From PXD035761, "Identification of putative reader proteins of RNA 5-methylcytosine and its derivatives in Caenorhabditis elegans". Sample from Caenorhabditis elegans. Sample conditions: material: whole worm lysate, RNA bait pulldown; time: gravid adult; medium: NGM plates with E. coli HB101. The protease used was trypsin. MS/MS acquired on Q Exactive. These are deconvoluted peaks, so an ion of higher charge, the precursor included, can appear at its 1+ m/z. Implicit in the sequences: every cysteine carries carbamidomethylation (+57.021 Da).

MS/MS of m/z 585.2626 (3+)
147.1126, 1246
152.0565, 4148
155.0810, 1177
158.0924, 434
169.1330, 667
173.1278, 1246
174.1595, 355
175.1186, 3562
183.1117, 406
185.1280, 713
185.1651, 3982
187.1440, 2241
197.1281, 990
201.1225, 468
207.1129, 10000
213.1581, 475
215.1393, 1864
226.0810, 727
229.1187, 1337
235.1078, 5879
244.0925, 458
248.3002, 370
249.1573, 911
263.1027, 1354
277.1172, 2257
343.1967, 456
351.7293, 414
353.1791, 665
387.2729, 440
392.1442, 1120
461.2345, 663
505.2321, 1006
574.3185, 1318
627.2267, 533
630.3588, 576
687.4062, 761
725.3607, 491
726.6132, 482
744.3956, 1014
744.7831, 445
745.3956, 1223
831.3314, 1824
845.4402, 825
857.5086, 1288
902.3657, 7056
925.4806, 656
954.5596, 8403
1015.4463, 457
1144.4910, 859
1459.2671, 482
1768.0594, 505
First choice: AYIDFEIACEEHEK, probability 0.99
Mods: only the fixed ones
Molecular formula: C77H112N18O27S
Calculated mass: 1752.7665 Da
Mass error: -0.3 ppm
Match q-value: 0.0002
Protein: Pre-mRNA-splicing factor Syf1/CRNKL1-like C-terminal HAT-repeats domain-containing protein (syf-3, A9D4S6)
Observed mass: 1752.766 Da
Residues whose order the peaks leave open: A1-Y2, I3-F5, C9-E11, H12-E13
Peak identities: 147.11 = y1, 207.11 = y3^2, 235.11 = b2, 392.14 = int DFE, 505.23 = int IDFE, 831.33 = y6, 902.37 = y7, 1015.45 = y8, 1144.49 = y9